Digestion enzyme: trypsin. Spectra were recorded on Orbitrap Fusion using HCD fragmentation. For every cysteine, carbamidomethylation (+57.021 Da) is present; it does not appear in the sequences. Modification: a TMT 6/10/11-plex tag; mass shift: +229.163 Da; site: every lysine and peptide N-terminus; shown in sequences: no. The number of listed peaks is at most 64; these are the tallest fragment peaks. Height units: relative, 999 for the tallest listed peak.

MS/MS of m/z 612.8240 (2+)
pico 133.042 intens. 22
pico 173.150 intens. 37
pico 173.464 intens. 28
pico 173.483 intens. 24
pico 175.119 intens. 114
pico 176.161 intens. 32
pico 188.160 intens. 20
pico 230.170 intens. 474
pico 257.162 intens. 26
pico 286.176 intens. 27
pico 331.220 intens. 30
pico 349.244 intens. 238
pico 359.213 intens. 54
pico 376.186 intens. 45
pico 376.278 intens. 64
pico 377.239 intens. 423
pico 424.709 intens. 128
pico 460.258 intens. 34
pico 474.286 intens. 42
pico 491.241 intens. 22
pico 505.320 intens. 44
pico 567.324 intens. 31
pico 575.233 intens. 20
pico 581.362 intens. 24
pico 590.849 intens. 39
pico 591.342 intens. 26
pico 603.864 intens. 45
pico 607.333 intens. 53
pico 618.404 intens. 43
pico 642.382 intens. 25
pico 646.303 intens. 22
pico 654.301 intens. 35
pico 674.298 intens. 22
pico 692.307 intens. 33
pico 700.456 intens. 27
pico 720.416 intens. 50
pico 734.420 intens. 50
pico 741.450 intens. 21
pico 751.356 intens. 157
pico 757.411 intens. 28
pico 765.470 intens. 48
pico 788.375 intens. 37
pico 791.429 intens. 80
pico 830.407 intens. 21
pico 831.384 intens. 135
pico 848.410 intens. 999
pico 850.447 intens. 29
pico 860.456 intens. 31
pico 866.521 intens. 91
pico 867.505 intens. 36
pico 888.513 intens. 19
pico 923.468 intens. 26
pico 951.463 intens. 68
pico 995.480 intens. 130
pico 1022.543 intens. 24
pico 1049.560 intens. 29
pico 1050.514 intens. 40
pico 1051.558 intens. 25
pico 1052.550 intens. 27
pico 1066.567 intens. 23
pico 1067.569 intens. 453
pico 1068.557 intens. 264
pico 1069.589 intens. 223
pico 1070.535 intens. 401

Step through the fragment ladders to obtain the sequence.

The neutral mass is 1223.633 Da for the 2+ precursor at m/z 612.8240.

y ladder, read from the C-terminal end, beginning with water plus a proton (19.018):
y1 175.119: +156.101 = R
y? 491.241: +316.122 = maybe C(+57.02) + R; order not shown
y? 654.301: +163.060 = Y
y? 751.356: +97.055 = P
y? 848.410: +97.054 = P
Whole peptide (MH+) minus the last y ion: 376.23 = F with the terminal +229.16

Take a proton (1.007) as the start and read the b series from the N-terminus:
b1 377.239: +376.232 = F with the terminal +229.16
b2 474.286: +97.047 = P
b? 791.429: +317.143 = a gap of unknown composition
b? 951.463: +160.034 = C(+57.02)
What is left from the last b ion to MH+ less water: 255.17 = maybe R + V; order not shown

Joining the ladders at b 791.429 and y 491.241: 57.02 = G
Joining the ladders at b 951.463 and y 175.119: 99.07 = V

With a calculated mass of 1223.632 Da, FPPYGCVR is the matched peptide.

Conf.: 99%
Annotation:
imm C(cam)	133.042
y1	175.119
tag ion	230.170
y2-NH3	257.162
a1	349.244
y6^2	376.186
b1	377.239
y7^2	424.709
b2	474.286
y4	491.241
int(PPYGC)	575.233
y5	654.301
int(PPYGCV)	674.298
y6	751.356
b5	791.429
y7-NH3	831.384
y7	848.410
a6	923.468
b6	951.463